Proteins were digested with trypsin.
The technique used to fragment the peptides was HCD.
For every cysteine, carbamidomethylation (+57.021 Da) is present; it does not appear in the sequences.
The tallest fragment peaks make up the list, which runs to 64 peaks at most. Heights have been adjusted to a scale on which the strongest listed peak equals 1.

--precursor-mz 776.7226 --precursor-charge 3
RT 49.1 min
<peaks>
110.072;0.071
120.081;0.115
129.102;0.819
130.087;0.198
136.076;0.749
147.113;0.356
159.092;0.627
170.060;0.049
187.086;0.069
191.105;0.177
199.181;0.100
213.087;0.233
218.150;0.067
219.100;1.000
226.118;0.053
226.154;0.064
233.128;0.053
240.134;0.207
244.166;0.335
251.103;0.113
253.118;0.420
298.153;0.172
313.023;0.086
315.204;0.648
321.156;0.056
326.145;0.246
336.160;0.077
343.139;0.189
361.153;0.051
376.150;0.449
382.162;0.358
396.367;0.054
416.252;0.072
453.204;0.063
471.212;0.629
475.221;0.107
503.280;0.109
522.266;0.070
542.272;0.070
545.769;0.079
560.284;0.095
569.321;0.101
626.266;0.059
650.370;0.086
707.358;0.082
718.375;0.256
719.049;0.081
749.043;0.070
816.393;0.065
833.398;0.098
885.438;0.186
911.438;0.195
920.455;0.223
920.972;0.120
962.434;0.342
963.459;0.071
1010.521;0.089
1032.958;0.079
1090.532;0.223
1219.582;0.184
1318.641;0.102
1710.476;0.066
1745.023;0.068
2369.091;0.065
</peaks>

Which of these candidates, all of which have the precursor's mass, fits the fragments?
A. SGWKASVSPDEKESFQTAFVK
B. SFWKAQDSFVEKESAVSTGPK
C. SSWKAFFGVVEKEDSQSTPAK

Choice C (SSWKAFFGVVEKEDSQSTPAK).

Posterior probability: 99%
Annotation:
- 129.10: y1-H2O
- 315.20: y3
- 159.09: immonium W
- 147.11: y1
- 962.43: y9
- 718.38: y7
- 1090.53: y10
- 920.46: y17^2+
- 130.09: y1-NH3
- 911.44: b8
- 343.14: b3-H2O
- 1219.58: y11
- 120.08: immonium F
- 503.28: y5
- 1318.64: y12
- 833.40: y8
- 560.28: b5
- 1010.52: b9
- 707.36: b6
- 545.77: y10^2+
- 416.25: y4
- 542.27: b5-H2O
- 218.15: y2
- 361.15: b3